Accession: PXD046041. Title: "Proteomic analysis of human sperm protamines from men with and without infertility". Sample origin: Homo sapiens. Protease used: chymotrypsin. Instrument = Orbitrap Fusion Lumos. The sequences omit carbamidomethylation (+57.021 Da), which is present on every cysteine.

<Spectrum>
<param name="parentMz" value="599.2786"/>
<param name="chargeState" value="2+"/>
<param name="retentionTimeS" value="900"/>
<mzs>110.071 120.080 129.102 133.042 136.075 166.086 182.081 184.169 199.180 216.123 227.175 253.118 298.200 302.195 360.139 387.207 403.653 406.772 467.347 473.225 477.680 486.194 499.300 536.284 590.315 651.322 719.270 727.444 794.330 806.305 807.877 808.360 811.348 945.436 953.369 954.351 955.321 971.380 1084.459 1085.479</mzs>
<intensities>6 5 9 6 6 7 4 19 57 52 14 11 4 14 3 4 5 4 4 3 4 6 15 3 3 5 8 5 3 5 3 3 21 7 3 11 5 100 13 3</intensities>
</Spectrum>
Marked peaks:
y1: 166.086
y2: 253.118
y5: 651.322
y6: 811.348
y7: 971.380
y7(2+): 486.194
y8: 1084.459
b2: 227.175
b3: 387.207
b7: 945.436
b7(2+): 473.225
y6-NH3: 794.330
y7-H2O: 953.369
y7-NH3: 954.351
y7-NH3(2+): 477.680
a2: 199.180
imm F: 120.080
imm C(cam): 133.042
First choice: IICCRNQSF (0.99)
Mods: only the fixed ones
Calculated monoisotopic mass: 1196.5430 Da
Precursor error: -0.3 ppm
From protein: Acrosomal protein SP-10 (ACRV1, P26436)
Location: 253-261
Protein's organism: Homo sapiens
Cleavage: one end was not made by the enzyme
Order not fixed by the main ion series: R5-Q7